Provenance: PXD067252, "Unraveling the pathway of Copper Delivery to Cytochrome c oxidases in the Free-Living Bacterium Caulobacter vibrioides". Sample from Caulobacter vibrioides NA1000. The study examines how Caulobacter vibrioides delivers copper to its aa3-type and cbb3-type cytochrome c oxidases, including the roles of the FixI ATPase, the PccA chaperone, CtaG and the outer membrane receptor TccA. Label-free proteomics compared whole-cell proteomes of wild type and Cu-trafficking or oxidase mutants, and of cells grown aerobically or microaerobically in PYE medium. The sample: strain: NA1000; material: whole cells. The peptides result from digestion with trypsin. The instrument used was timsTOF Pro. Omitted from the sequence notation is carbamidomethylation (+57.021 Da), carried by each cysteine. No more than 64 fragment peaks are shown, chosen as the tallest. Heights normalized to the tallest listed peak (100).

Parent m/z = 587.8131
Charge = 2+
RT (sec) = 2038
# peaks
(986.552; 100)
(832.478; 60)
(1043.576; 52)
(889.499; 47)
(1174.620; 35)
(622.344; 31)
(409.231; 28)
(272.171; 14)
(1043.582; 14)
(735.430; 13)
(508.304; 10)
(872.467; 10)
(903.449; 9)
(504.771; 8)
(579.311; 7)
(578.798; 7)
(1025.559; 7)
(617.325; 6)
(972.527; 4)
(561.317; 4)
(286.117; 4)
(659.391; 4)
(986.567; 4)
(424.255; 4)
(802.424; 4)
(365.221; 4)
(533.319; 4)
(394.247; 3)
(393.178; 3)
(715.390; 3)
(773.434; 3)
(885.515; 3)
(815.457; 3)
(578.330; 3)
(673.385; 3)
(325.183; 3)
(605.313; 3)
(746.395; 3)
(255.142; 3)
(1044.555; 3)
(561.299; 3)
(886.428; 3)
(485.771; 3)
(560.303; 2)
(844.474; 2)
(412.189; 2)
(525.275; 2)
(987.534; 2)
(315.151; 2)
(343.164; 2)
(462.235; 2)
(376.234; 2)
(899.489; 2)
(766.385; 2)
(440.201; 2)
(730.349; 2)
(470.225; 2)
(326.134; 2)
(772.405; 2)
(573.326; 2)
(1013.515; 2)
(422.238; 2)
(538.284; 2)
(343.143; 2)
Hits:
#1 MGPGPINVHPR - 99%
Modified residues: none | Elemental formula: C51H83N17O13S | Theoretical neutral mass: 1173.6077 Da | Precursor error: +3.4 ppm | Matched intensity: 78% | Cleavages seen: 9 of 10 | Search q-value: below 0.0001 | Organism: Caulobacter vibrioides | Precursor neutral mass: 1173.612 Da
Assignments: 272.171 = y2+ | 409.231 = y3+ | 508.304 = y4+ | 622.344 = y5+ | 735.430 = y6+ | 832.478 = y7+ | 889.499 = y8+ | 986.552 = y9+ | 1043.576 = y10+ | 286.117 = b3+ | 343.143 = b4+ | 440.201 = b5+ | 766.385 = b8+ | 903.449 = b9+ | 255.142 = y2-NH3+ | 605.313 = y5-NH3+ | 815.457 = y7-NH3+ | 872.467 = y8-NH3+ | 886.428 = b9-NH3+ | 315.151 = a4+ | 578.798 = prec-H2O++ | 1174.620 = prec+ | 365.221 = internal-PGPI | 424.255 = internal-PINV | 561.317 = internal-PINVH | 578.330 = internal-PGPINV